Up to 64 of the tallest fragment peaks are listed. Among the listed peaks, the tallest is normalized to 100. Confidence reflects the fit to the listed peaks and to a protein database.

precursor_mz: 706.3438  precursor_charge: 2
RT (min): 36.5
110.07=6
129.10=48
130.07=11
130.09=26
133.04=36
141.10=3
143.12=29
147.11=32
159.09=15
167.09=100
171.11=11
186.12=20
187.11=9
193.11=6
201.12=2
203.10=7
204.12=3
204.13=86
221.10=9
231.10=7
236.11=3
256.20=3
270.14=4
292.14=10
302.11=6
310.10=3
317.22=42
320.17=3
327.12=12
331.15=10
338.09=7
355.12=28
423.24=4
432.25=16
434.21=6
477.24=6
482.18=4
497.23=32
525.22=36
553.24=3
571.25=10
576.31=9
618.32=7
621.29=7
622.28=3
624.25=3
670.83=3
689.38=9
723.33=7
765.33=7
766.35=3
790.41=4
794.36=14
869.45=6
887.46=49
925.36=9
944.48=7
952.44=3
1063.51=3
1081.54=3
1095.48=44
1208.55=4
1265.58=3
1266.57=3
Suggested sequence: AVC[Carbamidomethyl]H[Carbamidomethyl]PTAWDLGK
Confidence: 0.90
Elemental formula: C62H94N18O18S | Share of listed intensity explained: 73% | Bond coverage: 11 of 11 | Protein: Angiotensin-converting enzyme 2 (ACE2, Q9BYF1) | Residues: 342-353 | Measured neutral mass: 1410.673 Da
Ion assignments:
110.07=6 (H immonium)
129.10=48 (y1-H2O)
130.07=11 (unknown)
130.09=26 (y1-NH3)
133.04=36 (C(cam) immonium)
141.10=3 (unknown)
143.12=29 (a2)
147.11=32 (y1)
159.09=15 (W immonium)
167.09=100 (unknown)
171.11=11 (b2)
186.12=20 (y2-H2O)
187.11=9 (y2-NH3)
193.11=6 (unknown)
201.12=2 (unknown)
203.10=7 (unknown)
204.12=3 (unknown)
204.13=86 (y2)
221.10=9 (unknown)
231.10=7 (unknown)
236.11=3 (unknown)
256.20=3 (unknown)
270.14=4 (internal PTA)
292.14=10 (internal H[Carbamidomethyl]P)
302.11=6 (internal WD)
310.10=3 (unknown)
317.22=42 (y3)
320.17=3 (unknown)
327.12=12 (internal C[Carbamidomethyl]H[Carbamidomethyl]-CO)
331.15=10 (b3)
338.09=7 (unknown)
355.12=28 (internal C[Carbamidomethyl]H[Carbamidomethyl])
423.24=4 (unknown)
432.25=16 (y4)
434.21=6 (unknown)
477.24=6 (unknown)
482.18=4 (unknown)
497.23=32 (a4)
525.22=36 (b4)
553.24=3 (unknown)
571.25=10 (internal PTAWD)
576.31=9 (unknown)
618.32=7 (y5)
621.29=7 (y10++)
622.28=3 (b5)
624.25=3 (unknown)
670.83=3 (y11++)
689.38=9 (unknown)
723.33=7 (b6)
765.33=7 (unknown)
766.35=3 (unknown)
790.41=4 (y7)
794.36=14 (b7)
869.45=6 (y8-H2O)
887.46=49 (y8)
925.36=9 (unknown)
944.48=7 (unknown)
952.44=3 (unknown)
1063.51=3 (unknown)
1081.54=3 (y9)
1095.48=44 (b9)
1208.55=4 (b10)
1265.58=3 (b11)
1266.57=3 (unknown)

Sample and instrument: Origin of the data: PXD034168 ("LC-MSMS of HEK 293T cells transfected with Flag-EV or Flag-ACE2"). Organism(s): Homo sapiens. Sample conditions: strain: HEK293T; material: cell lysate; genotype: Flag-ACE2 overexpression; treatment: bait: Flag-ACE2; extract: anti-FLAG M2 immunoprecipitation, whole gel lane. The digesting enzyme was trypsin. For these measurements the instrument was Q Exactive HF and fragmentation was done by HCD.